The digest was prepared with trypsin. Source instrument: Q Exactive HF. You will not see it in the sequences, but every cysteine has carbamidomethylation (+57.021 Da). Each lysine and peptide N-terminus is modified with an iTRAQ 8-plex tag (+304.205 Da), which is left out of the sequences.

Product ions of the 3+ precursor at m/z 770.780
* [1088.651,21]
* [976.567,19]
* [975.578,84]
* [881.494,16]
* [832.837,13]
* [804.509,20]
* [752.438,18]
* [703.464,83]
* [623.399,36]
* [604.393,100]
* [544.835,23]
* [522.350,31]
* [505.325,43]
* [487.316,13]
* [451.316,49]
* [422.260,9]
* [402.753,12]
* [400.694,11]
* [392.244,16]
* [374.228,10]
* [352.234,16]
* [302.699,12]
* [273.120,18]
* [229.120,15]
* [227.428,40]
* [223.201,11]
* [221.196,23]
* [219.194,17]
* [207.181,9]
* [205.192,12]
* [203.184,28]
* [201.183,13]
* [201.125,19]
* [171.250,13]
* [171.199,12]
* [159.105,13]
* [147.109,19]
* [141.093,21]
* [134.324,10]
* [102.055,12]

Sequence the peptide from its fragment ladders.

Precursor at m/z 770.780 and 3+, hence neutral mass 2309.318 Da.

From a start of water plus a proton (19.018), the y ions read from the C-terminal end:
y1 451.316: +432.298 = K(+304.21)
y2 522.350: +71.034 = A
y3 623.399: +101.049 = T
y4 752.438: +129.039 = E
y5 881.494: +129.056 = E
From: last y ion; to: whole peptide (MH+); difference: 1428.83 = residues left unassigned

b ions: N-terminus first, starting mass one proton (1.007):
b1 392.244: +391.237 = S with the terminal +304.21
b2 505.325: +113.081 = L/I
b3 604.393: +99.068 = V
b4 703.464: +99.071 = V
b5 804.509: +101.045 = T
b7 975.578: +171.069 = perhaps G + N (order unknown)
b8 1088.651: +113.073 = L/I

Given the precursor mass, the b ion at 1088.651 and the y ion at 881.494 break bonds that are 341.19 apart: residues left unassigned

Reading, N- to C-terminus: SLVVT<171.069>L<341.19>EETAK (unresolved stretches are given as masses). Mass does not tell L from I, so L stands for either.

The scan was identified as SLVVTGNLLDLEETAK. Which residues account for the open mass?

171.069 = GN (calculated 171.064)
341.19 = LDL (calculated 341.195)
The peptide's calculated mass is 2309.330 Da.

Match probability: 99%
Peak identities:
604.393: b3
975.578: b7
703.464: b4
451.316: y1
505.325: b2
623.399: y3
522.350: y2
1088.651: b8
804.509: b5
976.567: y6-H2O
752.438: y4
273.120: TGN internal
392.244: b1
881.494: y5
487.316: b2-H2O
102.055: imm. E